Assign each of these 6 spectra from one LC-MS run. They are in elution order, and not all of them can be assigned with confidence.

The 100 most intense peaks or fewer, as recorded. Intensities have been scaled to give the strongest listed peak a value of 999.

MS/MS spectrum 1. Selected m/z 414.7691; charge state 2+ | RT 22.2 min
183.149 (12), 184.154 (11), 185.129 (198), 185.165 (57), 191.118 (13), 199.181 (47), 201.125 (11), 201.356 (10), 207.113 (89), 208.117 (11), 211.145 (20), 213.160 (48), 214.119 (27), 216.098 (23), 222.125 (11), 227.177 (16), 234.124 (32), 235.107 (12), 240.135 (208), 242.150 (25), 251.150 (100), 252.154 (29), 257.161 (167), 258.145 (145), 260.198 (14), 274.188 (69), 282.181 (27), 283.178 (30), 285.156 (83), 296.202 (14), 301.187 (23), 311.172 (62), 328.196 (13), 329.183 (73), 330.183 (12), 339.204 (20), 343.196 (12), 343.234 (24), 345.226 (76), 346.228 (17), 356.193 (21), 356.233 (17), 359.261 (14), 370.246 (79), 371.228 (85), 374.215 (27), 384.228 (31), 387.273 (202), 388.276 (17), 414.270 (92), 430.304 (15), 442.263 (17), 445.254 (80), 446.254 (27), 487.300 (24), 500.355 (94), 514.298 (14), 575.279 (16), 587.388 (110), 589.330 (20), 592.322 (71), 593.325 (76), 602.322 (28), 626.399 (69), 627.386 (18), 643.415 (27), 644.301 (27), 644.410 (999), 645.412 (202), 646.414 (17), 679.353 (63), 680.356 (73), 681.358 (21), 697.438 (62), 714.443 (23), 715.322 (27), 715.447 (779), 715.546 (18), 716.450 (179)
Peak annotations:
  274.188 y2
  387.273 y3
  500.355 y4
  587.388 y5
  644.410 y6
  715.447 y7
  185.129 b2
  242.150 b3
  329.183 b4
  442.263 b5
  257.161 y2-NH3
  370.246 y3-NH3
  626.399 y6-H2O
  627.386 y6-NH3
  697.438 y7-H2O
  311.172 b4-H2O
  301.187 a4
  414.270 a5
  185.165 int(IV-CO)
  199.181 int(II-CO)
  201.125 int(SI)
  213.160 int(IV)
  216.098 int(AGS)
  227.177 int(II)
  240.135 int(GSI-H2O)
  258.145 int(GSI)
  371.228 int(GSII)
  330.183 b4 13C
  388.276 y3 13C
  645.412 y6 13C
  646.414 y6 13C2
  716.450 y7 13C
Sequence: LAGSIIVR
Match probability: 99%
Alternatives: nothing close
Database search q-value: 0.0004 | Specificity: one end was not made by the enzyme

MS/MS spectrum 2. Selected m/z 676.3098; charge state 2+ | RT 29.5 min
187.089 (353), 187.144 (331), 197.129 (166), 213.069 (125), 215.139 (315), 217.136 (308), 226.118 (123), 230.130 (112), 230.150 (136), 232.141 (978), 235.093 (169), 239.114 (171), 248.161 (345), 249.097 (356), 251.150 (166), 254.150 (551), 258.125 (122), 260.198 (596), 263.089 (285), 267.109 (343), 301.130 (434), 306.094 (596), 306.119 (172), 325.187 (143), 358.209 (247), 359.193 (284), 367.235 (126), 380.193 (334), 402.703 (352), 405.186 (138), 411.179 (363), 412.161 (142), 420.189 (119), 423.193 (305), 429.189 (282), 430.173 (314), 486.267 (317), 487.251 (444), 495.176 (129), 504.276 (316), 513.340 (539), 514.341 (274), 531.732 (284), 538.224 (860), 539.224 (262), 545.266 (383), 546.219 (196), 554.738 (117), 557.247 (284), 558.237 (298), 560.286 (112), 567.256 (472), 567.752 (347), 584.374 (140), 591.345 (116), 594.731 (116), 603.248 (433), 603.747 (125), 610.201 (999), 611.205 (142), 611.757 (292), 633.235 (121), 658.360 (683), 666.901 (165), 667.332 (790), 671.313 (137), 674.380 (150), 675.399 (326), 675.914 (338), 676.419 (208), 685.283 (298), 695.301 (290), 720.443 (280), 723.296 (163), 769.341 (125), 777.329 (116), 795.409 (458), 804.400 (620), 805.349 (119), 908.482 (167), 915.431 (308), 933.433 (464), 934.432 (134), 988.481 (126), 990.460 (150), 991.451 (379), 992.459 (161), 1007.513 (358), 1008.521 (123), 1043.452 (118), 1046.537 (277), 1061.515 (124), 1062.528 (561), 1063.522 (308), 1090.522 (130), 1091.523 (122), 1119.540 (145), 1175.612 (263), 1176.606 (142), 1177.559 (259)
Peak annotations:
  248.161 y2
  504.276 y4
  667.332 y5
  804.400 y6
  402.703 y6^2
  933.433 y7
  1046.537 y8
  1177.559 y9
  306.094 b2
  685.283 b5
  603.248 b9^2
  230.150 y2-H2O
  358.209 y3-H2O
  359.193 y3-NH3
  486.267 y4-H2O
  487.251 y4-NH3
  915.431 y7-H2O
  380.193 int(LEH)
  412.161 int(EHY-H2O)
  420.189 int(YQQ)
  429.189 int(HYQ)
  430.173 int(EHY)
  557.247 int(HYQQ)
  603.747 b9^2 13C
  934.432 y7 13C
Sequence: [+43.0058]-MMLEHYQQTK
Match probability: 85%
Alternatives: nothing close
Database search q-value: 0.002

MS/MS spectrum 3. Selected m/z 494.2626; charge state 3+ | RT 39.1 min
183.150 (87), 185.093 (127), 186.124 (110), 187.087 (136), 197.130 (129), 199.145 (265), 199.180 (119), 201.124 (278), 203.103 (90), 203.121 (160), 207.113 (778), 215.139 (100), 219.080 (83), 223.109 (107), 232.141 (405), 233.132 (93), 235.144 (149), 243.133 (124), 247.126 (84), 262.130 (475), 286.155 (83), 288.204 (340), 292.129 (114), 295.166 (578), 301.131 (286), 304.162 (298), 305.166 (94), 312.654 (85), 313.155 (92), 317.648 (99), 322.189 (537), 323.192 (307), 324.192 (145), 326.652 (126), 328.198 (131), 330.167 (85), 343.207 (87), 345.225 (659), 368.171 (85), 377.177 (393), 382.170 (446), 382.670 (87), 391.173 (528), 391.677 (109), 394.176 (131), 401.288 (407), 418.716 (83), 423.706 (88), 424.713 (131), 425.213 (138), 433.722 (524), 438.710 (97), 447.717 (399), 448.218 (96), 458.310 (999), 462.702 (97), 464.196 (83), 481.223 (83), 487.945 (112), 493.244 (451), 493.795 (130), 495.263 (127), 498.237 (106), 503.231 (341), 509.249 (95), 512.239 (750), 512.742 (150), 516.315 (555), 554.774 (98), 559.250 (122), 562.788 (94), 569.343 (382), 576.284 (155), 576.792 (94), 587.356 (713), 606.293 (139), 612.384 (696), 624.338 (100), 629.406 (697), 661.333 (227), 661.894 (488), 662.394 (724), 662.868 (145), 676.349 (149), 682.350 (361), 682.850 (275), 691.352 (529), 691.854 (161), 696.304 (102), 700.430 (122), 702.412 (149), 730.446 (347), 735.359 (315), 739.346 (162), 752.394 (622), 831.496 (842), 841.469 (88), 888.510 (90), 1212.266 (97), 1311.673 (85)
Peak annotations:
  232.141 y2
  345.225 y3
  458.310 y4
  587.356 y5
  700.430 y6
  562.788 y9^2
  606.293 y10^2
  691.352 y12^2
  326.652 b6^2
  391.173 b7^2
  447.717 b8^2
  512.239 b9^2
  328.198 y3-NH3
  569.343 y5-H2O
  682.350 y12-H2O^2
  317.648 b6-H2O^2
  382.170 b7-H2O^2
  438.710 b8-H2O^2
  503.231 b9-H2O^2
  382.670 b7-H2O^2 13C
  391.677 b7^2 13C
  448.218 b8^2 13C
  512.742 b9^2 13C
  682.850 y12-H2O^2 13C
  691.854 y12^2 13C
Sequence: VGLSKEEIELLGR + a calcium ion in place of two protons (+37.947 Da) (site open)
Match probability: 90%
Alternatives: nothing close

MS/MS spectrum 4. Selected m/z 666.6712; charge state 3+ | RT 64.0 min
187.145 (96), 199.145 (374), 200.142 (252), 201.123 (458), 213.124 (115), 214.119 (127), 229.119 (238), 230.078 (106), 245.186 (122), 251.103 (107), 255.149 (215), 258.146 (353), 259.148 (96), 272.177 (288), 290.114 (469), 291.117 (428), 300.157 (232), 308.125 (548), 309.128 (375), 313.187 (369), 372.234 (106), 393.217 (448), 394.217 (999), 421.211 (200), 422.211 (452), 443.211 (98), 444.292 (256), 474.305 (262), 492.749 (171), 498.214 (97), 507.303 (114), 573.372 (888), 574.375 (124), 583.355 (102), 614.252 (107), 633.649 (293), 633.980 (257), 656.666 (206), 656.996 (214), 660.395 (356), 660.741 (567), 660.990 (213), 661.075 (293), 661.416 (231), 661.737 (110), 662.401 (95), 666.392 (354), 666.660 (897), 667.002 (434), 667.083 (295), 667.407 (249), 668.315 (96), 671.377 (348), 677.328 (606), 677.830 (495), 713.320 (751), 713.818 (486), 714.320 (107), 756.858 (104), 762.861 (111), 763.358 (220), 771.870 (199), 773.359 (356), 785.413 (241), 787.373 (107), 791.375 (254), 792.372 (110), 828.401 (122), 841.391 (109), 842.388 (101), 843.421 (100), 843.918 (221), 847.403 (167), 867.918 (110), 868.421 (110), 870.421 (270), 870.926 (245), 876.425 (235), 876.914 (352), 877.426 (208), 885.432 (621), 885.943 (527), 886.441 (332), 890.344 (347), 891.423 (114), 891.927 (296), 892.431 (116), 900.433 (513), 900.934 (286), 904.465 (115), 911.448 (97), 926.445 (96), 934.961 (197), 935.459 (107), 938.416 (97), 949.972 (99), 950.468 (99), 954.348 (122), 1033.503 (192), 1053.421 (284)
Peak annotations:
  474.305 y4
  573.372 y5
  843.421 y15^2
  900.433 y16^2
  949.972 y17^2
  633.649 y17^3
  199.145 b2
  313.187 b3
  891.423 y16-H2O^2
  891.927 y16-NH3^2
  660.990 parent-NH3^3
  574.375 y5 13C
  633.980 y17^3 13C
  892.431 y16-NH3^2 13C
  900.934 y16^2 13C
  950.468 y17^2 13C
Sequence: VVNIASYQVSPNDVVSIR with a calcium ion in place of two protons (+37.947 Da) (unlocalised)
Match probability: 40%
Alternatives: nothing close

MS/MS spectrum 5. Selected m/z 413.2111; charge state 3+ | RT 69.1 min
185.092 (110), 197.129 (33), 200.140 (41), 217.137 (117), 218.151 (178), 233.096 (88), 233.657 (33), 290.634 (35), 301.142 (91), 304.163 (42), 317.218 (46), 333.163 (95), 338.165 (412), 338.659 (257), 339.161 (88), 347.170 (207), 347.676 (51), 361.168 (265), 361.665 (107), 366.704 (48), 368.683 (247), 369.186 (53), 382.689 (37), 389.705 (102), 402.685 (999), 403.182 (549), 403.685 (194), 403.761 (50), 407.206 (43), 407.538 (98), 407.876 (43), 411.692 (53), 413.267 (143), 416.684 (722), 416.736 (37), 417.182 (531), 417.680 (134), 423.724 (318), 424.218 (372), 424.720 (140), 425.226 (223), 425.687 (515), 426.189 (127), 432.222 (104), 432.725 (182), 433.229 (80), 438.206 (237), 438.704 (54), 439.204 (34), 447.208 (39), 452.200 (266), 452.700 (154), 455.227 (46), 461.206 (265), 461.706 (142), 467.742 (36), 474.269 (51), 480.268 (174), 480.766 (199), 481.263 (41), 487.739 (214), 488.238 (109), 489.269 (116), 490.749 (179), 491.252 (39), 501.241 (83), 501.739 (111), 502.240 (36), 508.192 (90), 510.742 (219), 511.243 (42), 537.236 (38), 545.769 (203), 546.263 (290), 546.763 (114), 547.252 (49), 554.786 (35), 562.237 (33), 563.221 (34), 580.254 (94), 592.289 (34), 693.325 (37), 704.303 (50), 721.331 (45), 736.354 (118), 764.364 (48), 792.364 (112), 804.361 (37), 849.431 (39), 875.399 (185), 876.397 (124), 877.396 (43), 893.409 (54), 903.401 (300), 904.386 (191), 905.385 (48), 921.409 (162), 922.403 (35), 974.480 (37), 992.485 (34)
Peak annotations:
  218.151 y2
  317.218 y3
  432.725 y8^2
  489.269 y9^2
  554.786 y10^2
  921.409 b8
  200.140 y2-H2O
  537.236 y5-H2O
  423.724 y8-H2O^2
  424.218 y8-NH3^2
  480.268 y9-H2O^2
  480.766 y9-NH3^2
  903.401 b8-H2O
  233.096 a2
  893.409 a8
  407.206 parent-H2O^3
  407.538 parent-NH3^3
  407.876 parent-NH3^3 13C
  424.720 y8-NH3^2 13C
  433.229 y8^2 13C
  481.263 y9-NH3^2 13C
Sequence: EMLPVLEAVAK + a calcium ion in place of two protons (+37.947 Da) (site open)
Match probability: 90%
Alternatives: nothing close

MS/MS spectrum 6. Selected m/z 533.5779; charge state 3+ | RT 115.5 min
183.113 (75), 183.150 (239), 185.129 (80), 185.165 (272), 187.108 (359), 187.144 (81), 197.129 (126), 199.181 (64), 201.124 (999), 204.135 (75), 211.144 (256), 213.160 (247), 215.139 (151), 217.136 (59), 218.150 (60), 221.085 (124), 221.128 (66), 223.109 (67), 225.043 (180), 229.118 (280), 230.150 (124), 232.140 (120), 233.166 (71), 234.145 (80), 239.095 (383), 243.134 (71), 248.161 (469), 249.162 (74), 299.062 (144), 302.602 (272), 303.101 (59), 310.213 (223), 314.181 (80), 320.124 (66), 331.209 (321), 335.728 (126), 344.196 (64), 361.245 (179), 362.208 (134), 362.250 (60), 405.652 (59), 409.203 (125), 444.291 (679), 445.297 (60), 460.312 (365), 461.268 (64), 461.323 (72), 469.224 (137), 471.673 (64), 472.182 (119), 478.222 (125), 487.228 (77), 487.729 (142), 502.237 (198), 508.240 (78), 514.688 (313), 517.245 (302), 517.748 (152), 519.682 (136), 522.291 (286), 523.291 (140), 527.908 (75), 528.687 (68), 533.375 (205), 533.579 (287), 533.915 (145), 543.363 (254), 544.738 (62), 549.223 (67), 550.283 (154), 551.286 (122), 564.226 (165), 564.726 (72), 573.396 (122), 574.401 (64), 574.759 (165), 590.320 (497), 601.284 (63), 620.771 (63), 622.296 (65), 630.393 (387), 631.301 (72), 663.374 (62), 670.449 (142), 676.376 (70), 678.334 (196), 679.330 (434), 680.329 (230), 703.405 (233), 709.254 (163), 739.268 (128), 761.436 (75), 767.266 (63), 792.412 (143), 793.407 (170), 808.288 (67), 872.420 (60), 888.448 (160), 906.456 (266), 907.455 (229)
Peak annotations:
  232.140 y2
  331.209 y3
  444.291 y4
  543.363 y5
  630.393 y6
  761.436 y7
  574.759 y10^2
  631.301 y11^2
  767.266 b6
  314.181 y3-NH3
  622.296 y11-H2O^2
  320.124 b3-H2O
  739.268 a6
  527.908 parent-NH3^3
  533.579 parent^3
  445.297 y4 13C
  533.915 parent^3 13C
Sequence: SSYLDYAMSVIVGR and a calcium ion in place of two protons (+37.947 Da), position not fixed by the fragments
Match probability: 90%
Alternatives: nothing close

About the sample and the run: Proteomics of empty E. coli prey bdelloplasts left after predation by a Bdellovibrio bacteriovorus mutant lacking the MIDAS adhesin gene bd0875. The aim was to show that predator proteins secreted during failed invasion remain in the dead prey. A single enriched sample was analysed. The sample: organism: Escherichia coli prey with Bdellovibrio bacteriovorus predator; strain: B. bacteriovorus HD100 Δbd0875 on E. coli S17-1; material: empty bdelloplasts enriched by Percoll gradient; genotype: predator deletion of bd0875 (MIDAS adhesin). Digestion protease: trypsin. Mass spectrometer: Q Exactive. Fragmentation method: HCD.